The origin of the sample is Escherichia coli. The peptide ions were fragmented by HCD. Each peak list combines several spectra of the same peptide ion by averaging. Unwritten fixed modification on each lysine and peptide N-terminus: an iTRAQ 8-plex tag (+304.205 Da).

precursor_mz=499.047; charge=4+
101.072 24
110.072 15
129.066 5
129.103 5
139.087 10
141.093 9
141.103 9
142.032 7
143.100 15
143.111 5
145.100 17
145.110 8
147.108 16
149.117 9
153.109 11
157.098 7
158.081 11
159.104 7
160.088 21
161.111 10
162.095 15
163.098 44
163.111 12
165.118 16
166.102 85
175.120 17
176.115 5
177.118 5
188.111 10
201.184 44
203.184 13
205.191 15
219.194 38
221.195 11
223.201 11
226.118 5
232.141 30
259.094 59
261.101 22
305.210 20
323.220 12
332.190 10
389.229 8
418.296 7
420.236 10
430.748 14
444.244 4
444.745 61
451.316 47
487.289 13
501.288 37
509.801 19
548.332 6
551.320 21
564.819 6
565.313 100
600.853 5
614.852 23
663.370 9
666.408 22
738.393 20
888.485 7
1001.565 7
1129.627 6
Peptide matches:
1. SRDPQLQVVTNK | 0.99
PTMs: only the fixed ones | Elemental formula: C72[13C]14H149N25[15N]2O26 | Monoisotopic mass: 1992.1577 Da | Matched intensity: 32% | Protein: Inner membrane lipoprotein DcrB (dcrB, P0AEE1) | Location: 109-120 | Protein's organism: Escherichia coli | Residues the ladder does not order: S1-D3, P4-Q5, T10-N11
Matched peaks: {"imm Q": 101.072, "cleaved tag": 305.210, "b3^2": 332.190, "b5^2": 444.745, "y1": 451.316, "b6^2": 501.288, "b7^2": 565.313, "b8^2": 614.852, "b3": 663.370, "y3": 666.408, "b5": 888.485, "b6": 1001.565, "b7": 1129.627}